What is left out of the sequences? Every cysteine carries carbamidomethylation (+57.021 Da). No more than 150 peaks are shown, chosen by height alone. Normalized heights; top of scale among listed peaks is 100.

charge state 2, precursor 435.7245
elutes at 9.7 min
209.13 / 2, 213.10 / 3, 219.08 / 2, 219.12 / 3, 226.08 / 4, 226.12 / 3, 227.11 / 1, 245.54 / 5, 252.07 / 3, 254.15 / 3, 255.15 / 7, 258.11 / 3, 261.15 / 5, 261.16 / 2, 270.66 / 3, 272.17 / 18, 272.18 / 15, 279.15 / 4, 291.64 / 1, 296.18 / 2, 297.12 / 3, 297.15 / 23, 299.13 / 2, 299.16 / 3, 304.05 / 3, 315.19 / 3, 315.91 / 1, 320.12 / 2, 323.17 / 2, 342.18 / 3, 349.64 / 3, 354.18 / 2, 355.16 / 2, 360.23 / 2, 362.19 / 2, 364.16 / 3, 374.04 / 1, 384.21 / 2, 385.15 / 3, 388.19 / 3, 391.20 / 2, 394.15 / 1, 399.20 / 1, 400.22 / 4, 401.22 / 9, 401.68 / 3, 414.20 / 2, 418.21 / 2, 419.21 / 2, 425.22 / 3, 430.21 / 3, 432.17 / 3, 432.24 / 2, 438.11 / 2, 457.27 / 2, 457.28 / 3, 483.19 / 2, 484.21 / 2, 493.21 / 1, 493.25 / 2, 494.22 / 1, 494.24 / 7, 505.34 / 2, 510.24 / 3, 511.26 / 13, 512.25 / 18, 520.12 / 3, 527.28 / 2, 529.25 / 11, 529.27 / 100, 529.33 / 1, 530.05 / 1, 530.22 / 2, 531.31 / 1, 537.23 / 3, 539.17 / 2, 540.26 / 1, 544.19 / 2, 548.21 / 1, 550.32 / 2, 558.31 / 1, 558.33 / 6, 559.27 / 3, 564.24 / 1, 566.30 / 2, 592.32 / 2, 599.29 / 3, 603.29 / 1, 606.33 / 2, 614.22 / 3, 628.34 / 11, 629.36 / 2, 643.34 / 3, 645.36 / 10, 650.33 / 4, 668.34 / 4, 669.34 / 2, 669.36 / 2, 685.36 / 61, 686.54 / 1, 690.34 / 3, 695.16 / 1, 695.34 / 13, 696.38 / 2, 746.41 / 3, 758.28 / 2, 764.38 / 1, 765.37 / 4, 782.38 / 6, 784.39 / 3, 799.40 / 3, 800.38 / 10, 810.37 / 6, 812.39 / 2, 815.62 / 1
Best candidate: ANGVQEPR, high
Modified residues: none
Intensity explained: 47%
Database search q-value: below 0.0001
Protein: Peptidoglycan binding domain/FecR protein (CCNA_03435, A0A0H3CEX3)
Residues: 73-80
Taxon: Caulobacter vibrioides
Stretches of unproven order: P7-R8
Peak labels:
  529.27 y4
  685.36 y6
  512.25 y4-NH3
  272.18 y2
  511.26 y4-H2O
  628.34 y5
  401.22 y3
  255.15 y2-NH3
  782.38 y7-NH3
  226.08 b3-NH3
  668.34 y6-NH3
  599.29 b6
  342.18 b4
  258.11 int. QE
  799.40 y7
  414.20 int. GVQE
  391.20 y7-H2O++
  399.20 int. NGVQ

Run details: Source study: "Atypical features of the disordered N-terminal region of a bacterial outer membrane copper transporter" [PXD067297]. Organism: Caulobacter vibrioides NA1000. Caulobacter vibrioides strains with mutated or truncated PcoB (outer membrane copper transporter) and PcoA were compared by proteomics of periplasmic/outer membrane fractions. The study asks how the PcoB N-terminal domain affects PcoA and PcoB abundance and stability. Sample details: strain: NA1000; medium: PYE. The enzyme used for digestion was trypsin. The instrument used was timsTOF Pro.